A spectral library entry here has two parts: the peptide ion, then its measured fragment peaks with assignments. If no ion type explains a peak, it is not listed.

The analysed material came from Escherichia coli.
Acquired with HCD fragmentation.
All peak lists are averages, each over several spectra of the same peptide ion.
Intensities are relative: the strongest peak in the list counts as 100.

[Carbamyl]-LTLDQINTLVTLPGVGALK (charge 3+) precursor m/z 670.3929
147.113 (rel. int. 5) y1
157.098 (rel. int. 29) b1
187.145 (rel. int. 15) TL-CO internal
197.129 (rel. int. 9) TL-H2O internal
198.088 (rel. int. 2) NT-H2O internal
215.140 (rel. int. 12) TL internal
216.099 (rel. int. 4) NT internal
228.135 (rel. int. 6) IN internal
240.135 (rel. int. 20) b2-H2O
244.094 (rel. int. 12) DQ internal
254.151 (rel. int. 4) PGV internal
258.145 (rel. int. 23) b2
260.198 (rel. int. 3) y2
311.172 (rel. int. 7) PGVG internal
312.157 (rel. int. 3) TLD-H2O internal
329.182 (rel. int. 7) INT internal
330.166 (rel. int. 6) TLD internal
353.219 (rel. int. 10) b3-H2O
357.177 (rel. int. 13) LDQ internal
371.229 (rel. int. 2) b3
382.210 (rel. int. 11) PGVGA internal
388.256 (rel. int. 11) y4
458.226 (rel. int. 5) TLDQ internal
486.258 (rel. int. 4) b4
495.293 (rel. int. 7) PGVGAL internal
544.348 (rel. int. 8) y6
614.318 (rel. int. 5) b5
641.400 (rel. int. 100) y7
727.399 (rel. int. 5) b6
754.484 (rel. int. 12) y8
855.532 (rel. int. 33) y9
924.481 (rel. int. 5) b8-H2O
942.488 (rel. int. 3) b8
954.601 (rel. int. 23) y10
Confidence: very high

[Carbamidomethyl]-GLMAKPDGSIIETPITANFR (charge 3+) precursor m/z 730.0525
175.120 (rel. int. 16) y1
183.151 (rel. int. 15) PI-CO internal
186.089 (rel. int. 6) AN internal
199.182 (rel. int. 5) II-CO internal
200.141 (rel. int. 53) a2
201.125 (rel. int. 5) SI internal
211.146 (rel. int. 5) PI internal
213.088 (rel. int. 5) PD internal
215.141 (rel. int. 12) IT internal
227.177 (rel. int. 5) II internal
228.137 (rel. int. 35) b2
243.136 (rel. int. 16) IE internal
344.183 (rel. int. 6) IET internal
356.222 (rel. int. 5) IIE internal
359.179 (rel. int. 17) b3
409.736 (rel. int. 6) y7^2+
430.215 (rel. int. 8) b4
436.231 (rel. int. 4) y3
507.271 (rel. int. 7) y4
608.318 (rel. int. 32) y5
721.403 (rel. int. 10) y6
801.430 (rel. int. 6) y7-NH3
818.459 (rel. int. 100) y7
896.443 (rel. int. 8) b9-H2O
914.445 (rel. int. 15) b9
919.509 (rel. int. 26) y8
1009.521 (rel. int. 5) b10-H2O
1010.502 (rel. int. 5) b10-NH3
1027.528 (rel. int. 22) b10
1030.538 (rel. int. 11) y9-H2O
1048.550 (rel. int. 21) y9
1161.645 (rel. int. 8) y10
Confidence: very high

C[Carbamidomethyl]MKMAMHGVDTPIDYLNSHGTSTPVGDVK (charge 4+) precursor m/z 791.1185
246.181 (rel. int. 39) y2
326.171 (rel. int. 20) PID internal
369.177 (rel. int. 15) PVGD internal
371.192 (rel. int. 19) VGDV internal
418.229 (rel. int. 14) y4
549.286 (rel. int. 10) y11^2+
614.351 (rel. int. 37) y6
633.986 (rel. int. 17) y18^3+
649.820 (rel. int. 18) y13^2+
706.363 (rel. int. 26) y14^2+
787.893 (rel. int. 33) y15^2+
802.431 (rel. int. 9) y8
836.402 (rel. int. 11) y16-H2O^2+
836.898 (rel. int. 15) y16-NH3^2+
845.407 (rel. int. 100) y16^2+
901.950 (rel. int. 24) y17^2+
903.474 (rel. int. 12) y9
950.476 (rel. int. 17) y18^2+
960.499 (rel. int. 33) y10
1097.558 (rel. int. 12) y11
1184.591 (rel. int. 8) y12
1298.634 (rel. int. 7) y13
Confidence: very high

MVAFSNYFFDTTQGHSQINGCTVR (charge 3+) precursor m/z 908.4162
191.118 (rel. int. 14) AF-CO internal
201.123 (rel. int. 5) TV internal
202.082 (rel. int. 13) SN internal
203.121 (rel. int. 100) a2
219.113 (rel. int. 10) AF internal
231.116 (rel. int. 68) b2
235.107 (rel. int. 6) FS internal
250.118 (rel. int. 6) NY-CO internal
278.113 (rel. int. 6) NY internal
283.143 (rel. int. 5) YF-CO internal
302.153 (rel. int. 48) b3
306.145 (rel. int. 5) AFS internal
311.138 (rel. int. 5) YF internal
349.151 (rel. int. 6) FSN internal
365.145 (rel. int. 16) SNY internal
375.235 (rel. int. 7) y3
425.181 (rel. int. 6) NYF internal
535.266 (rel. int. 28) y5
632.282 (rel. int. 5) b6-H2O
649.309 (rel. int. 21) y6
650.302 (rel. int. 21) b6
700.839 (rel. int. 6) y13^2+
751.361 (rel. int. 14) y14^2+
762.394 (rel. int. 12) y7
763.388 (rel. int. 8) y7 iso1
800.367 (rel. int. 5) y15-NH3^2+
808.876 (rel. int. 13) y15^2+
809.375 (rel. int. 14) y15^2+ iso1
882.410 (rel. int. 20) y16^2+
890.452 (rel. int. 14) y8
947.436 (rel. int. 8) y17-NH3^2+
955.944 (rel. int. 21) y17^2+
956.443 (rel. int. 28) y17^2+ iso1
977.482 (rel. int. 36) y9
1037.478 (rel. int. 10) y18^2+
1037.976 (rel. int. 13) b18^2+
1094.498 (rel. int. 5) y19^2+
1094.997 (rel. int. 8) b19^2+
1114.542 (rel. int. 15) y10
1129.510 (rel. int. 8) y20-NH3^2+
1138.012 (rel. int. 10) y20^2+
1138.512 (rel. int. 16) y20^2+ iso1
1171.564 (rel. int. 36) y11
1282.601 (rel. int. 5) y12-NH3
1299.618 (rel. int. 14) y12
1400.670 (rel. int. 12) y13
1501.715 (rel. int. 12) y14
1502.716 (rel. int. 12) y14 iso1
1616.749 (rel. int. 14) y15
1763.812 (rel. int. 12) y16
1764.811 (rel. int. 14) y16 iso1
Confidence: very high

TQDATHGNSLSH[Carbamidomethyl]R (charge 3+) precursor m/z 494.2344
110.072 (rel. int. 83) imm(H)
157.108 (rel. int. 2) y1-H2O
158.092 (rel. int. 4) y1-NH3
159.076 (rel. int. 9) DA-CO internal
175.119 (rel. int. 52) y1
187.071 (rel. int. 9) DA internal
211.119 (rel. int. 3) TH-CO internal
212.103 (rel. int. 12) b2-H2O
230.114 (rel. int. 37) b2
239.114 (rel. int. 12) TH internal
282.119 (rel. int. 4) SH[Carbamidomethyl] internal
345.141 (rel. int. 7) b3
369.199 (rel. int. 13) y2
456.231 (rel. int. 62) y3
473.733 (rel. int. 5) y8-H2O^2+
474.227 (rel. int. 9) y8-NH3^2+
482.739 (rel. int. 91) y8^2+
524.754 (rel. int. 4) y9-NH3^2+
533.263 (rel. int. 29) y9^2+
559.776 (rel. int. 6) y10-H2O^2+
568.781 (rel. int. 30) y10^2+
569.314 (rel. int. 12) y4
617.289 (rel. int. 12) y11-H2O^2+
617.784 (rel. int. 18) y11-NH3^2+
626.295 (rel. int. 100) y11^2+
656.347 (rel. int. 19) y5
681.318 (rel. int. 12) y12-H2O^2+
681.811 (rel. int. 56) y12-NH3^2+
753.362 (rel. int. 4) y6-NH3
770.391 (rel. int. 42) y6
810.387 (rel. int. 12) y7-NH3
827.411 (rel. int. 90) y7
964.471 (rel. int. 19) y8
Confidence: very high